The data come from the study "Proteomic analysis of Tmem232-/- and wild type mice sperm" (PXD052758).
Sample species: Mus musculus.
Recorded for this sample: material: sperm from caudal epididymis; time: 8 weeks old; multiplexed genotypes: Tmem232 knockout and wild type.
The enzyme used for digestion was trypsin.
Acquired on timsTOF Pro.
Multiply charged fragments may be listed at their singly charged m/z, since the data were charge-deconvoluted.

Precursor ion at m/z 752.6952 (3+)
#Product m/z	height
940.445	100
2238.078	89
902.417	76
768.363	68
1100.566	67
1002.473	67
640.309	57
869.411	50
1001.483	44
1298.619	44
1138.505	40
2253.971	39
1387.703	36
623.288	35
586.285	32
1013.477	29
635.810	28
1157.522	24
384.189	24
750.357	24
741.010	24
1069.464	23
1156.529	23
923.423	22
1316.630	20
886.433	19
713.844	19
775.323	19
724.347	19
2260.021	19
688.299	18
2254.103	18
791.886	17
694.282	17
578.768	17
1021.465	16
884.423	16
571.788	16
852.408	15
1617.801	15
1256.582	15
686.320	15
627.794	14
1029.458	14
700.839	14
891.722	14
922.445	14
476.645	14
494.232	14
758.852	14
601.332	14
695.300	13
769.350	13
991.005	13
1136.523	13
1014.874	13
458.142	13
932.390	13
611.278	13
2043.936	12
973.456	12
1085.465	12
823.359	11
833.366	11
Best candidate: TIETRDGEVVSEATQQQHEV
Est. probability: 0.99
Monoisotopic mass: 2255.0666 Da
Error: -1.2 ppm
Share of listed intensity explained: 47%
From protein: Desmin (Des, P31001)
Peptide ends: one end was not made by the enzyme
Residues the ladder does not order: T1-I2, E3-R5, D6-E8, S11-E12, H18-V20
Annotation:
384.19,y3
494.23,y4-H2O
578.77,y10++
601.33,b5
623.29,y5-NH3
640.31,y5
750.36,y6-H2O
768.36,y6
869.41,y7
884.42,b8-H2O
902.42,b8
922.45,y8-H2O
923.42,y8-NH3
940.45,y8
1001.48,b9
1021.47,y18++
1100.57,b10
1138.51,y10-H2O
1156.53,y10
1298.62,b12-H2O
1316.63,b12